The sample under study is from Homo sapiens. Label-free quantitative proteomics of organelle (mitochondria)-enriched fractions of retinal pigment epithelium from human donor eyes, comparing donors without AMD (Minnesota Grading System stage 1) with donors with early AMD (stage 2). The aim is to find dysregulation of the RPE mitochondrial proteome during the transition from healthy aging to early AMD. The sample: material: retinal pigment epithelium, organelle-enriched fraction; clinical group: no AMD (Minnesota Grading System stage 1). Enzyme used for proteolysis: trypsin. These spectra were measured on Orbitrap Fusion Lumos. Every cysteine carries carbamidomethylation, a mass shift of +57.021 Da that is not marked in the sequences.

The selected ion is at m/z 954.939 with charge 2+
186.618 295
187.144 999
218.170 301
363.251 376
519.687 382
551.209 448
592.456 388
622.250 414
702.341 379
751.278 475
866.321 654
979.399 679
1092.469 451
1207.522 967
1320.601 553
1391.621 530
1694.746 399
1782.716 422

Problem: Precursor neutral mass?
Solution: 1907.863 Da, from (m/z − 1.00728) × 2.

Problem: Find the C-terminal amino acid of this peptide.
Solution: K, that is, lysine.

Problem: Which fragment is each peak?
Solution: 551.209 y4 | 622.250 y5 | 751.278 y6 | 866.321 y7 | 979.399 y8 | 1092.469 y9 | 1207.522 y10 | 1320.601 y11 | 1391.621 y12 | 1694.746 y15 | 187.144 a2

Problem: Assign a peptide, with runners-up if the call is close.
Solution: TISSEALDILDEACEDK
P(correct): 0.99
Competing matches: none close

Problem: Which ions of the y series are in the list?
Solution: y4, y5, y6, y7, y8, y9, y10, y11, y12 and y15.

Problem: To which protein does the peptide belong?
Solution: Rapamycin-insensitive companion of mTOR (RICTOR, Q6R327), residues 765 to 781.

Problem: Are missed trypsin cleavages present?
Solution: The peptide contains none.

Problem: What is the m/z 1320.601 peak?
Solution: m/z 1320.601 is due to y11, that is, the last 11 residues (LDILDEACEDK), charge 1+.